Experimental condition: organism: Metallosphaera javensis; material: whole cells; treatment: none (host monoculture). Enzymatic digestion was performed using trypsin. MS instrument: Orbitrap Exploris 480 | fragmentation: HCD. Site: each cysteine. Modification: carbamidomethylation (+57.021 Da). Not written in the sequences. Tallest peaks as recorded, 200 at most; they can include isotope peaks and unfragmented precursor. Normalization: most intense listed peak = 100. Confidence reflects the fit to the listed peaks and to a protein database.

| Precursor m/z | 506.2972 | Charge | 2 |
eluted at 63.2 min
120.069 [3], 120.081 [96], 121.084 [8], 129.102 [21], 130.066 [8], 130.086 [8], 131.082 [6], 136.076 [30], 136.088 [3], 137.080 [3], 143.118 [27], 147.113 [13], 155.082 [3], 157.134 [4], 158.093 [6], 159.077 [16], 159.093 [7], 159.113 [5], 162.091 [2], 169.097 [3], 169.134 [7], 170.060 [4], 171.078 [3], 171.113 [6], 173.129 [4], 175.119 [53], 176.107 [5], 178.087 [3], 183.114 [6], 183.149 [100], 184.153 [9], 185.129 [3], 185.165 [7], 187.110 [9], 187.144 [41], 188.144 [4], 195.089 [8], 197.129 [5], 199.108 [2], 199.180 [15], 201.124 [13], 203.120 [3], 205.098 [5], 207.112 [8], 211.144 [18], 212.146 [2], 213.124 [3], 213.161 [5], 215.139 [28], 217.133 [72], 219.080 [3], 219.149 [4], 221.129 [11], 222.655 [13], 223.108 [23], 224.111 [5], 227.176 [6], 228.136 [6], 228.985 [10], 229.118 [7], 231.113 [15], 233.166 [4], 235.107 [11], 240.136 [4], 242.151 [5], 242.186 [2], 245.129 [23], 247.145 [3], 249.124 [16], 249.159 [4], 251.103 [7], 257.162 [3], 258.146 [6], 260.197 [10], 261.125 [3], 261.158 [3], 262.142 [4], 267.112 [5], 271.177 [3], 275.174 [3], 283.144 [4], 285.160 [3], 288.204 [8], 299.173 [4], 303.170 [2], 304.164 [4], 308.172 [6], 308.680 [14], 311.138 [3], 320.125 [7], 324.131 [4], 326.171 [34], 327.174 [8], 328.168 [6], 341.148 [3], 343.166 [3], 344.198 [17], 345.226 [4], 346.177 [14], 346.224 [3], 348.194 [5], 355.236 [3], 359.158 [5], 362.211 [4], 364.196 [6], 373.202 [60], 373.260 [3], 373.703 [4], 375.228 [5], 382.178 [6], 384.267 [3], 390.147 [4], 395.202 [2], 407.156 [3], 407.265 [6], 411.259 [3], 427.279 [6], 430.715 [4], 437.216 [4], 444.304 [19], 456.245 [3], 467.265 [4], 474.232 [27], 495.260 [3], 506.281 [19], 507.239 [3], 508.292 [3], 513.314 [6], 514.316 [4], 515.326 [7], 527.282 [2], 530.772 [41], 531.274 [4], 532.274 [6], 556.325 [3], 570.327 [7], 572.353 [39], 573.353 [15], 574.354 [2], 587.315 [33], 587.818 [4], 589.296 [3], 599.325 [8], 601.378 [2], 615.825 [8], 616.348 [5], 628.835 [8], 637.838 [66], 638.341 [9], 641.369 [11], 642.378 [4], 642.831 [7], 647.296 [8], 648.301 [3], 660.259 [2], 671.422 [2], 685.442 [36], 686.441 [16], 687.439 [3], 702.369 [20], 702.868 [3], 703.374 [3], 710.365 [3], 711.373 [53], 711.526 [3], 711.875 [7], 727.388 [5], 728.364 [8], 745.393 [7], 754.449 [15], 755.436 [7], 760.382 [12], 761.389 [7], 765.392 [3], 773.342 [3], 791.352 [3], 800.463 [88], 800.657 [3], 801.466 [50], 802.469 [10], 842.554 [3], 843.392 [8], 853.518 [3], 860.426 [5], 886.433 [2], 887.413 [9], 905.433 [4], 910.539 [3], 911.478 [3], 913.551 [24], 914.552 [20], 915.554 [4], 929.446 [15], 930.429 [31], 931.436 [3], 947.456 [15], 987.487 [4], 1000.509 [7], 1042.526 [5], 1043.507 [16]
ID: TGVLAYFLK (90%)
Modifications: none | Theoretical neutral mass: 1010.5801 Da | Mass error: -0.2 ppm | Explained intensity: 14% | Cleavages seen: 8 of 8 | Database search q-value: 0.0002
What each peak is: 120.081 [imm. F]; 121.084 [imm. F isotope]; 129.102 [y(1)-H2O]; 130.086 [y(1)-NH3]; 131.082 [a(2)]; 136.076 [imm. Y]; 137.080 [imm. Y isotope]; 147.113 [y(1)]; 159.077 [b(2)]; 240.136 [b(3)-H2O]; 242.186 [y(2)-H2O]; 258.146 [b(3)]; 260.197 [y(2)]; 407.265 [y(3)]; 570.327 [y(4)]; 587.315 [b(6)-H2O]; 641.369 [y(5)]; 642.378 [y(5) isotope]; 754.449 [y(6)]; 853.518 [y(7)]; 910.539 [y(8)]